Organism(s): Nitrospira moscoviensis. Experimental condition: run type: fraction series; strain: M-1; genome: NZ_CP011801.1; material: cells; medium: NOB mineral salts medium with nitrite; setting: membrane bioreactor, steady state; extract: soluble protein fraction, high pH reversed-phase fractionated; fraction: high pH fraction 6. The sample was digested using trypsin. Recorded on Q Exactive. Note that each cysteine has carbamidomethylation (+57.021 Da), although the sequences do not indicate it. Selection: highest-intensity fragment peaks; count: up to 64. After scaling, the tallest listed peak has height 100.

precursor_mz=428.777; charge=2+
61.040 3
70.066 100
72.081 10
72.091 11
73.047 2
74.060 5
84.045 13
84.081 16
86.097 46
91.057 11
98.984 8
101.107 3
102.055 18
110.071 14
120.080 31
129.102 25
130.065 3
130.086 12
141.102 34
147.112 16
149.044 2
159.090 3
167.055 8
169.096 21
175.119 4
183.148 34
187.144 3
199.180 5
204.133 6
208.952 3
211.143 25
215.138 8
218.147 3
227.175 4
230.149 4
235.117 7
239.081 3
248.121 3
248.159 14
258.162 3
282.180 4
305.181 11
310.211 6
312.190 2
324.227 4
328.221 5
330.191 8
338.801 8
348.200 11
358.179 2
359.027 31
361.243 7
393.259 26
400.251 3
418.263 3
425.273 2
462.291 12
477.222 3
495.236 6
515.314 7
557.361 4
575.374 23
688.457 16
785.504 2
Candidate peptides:
1) APLLTLTK, probability 0.99
PTMs: none
Chemical formula: C40H73N9O11
Intensity explained: 65%
Backbone bonds with an ion: 7 of 7
From protein: 7-cyano-7-deazaguanine synthase (queC, A0A0K2G9F9)
Protein's organism: Nitrospira moscoviensis
Stretches of unproven order: none
Annotation:
70.066 imm P
86.097 imm L/I
141.102 a2
183.148 int PL-CO
393.259 y7(2+)
129.102 y1-H2O
211.143 int PL
575.374 y5
169.096 b2
147.112 y1
688.457 y6
84.081 imm K-NH3
248.159 y2
462.291 y4
130.086 y1-NH3
215.138 int LT
361.243 y3
310.211 int LLT-H2O
74.060 imm T
328.221 int LLT
199.180 int LL-CO
324.227 int PLL
282.180 b3
227.175 int LL
557.361 y5-H2O
230.149 y2-H2O
187.144 int LT-CO
101.107 imm K
425.273 int PLLT
785.504 y7
Likely interfering peptide: HPIM(ox)FEPLTGK/3 at m/z 429.22, with y2 204.133, b2 235.117, y3 305.181, b3 348.200, y4 418.263, b4 495.236, y5 515.314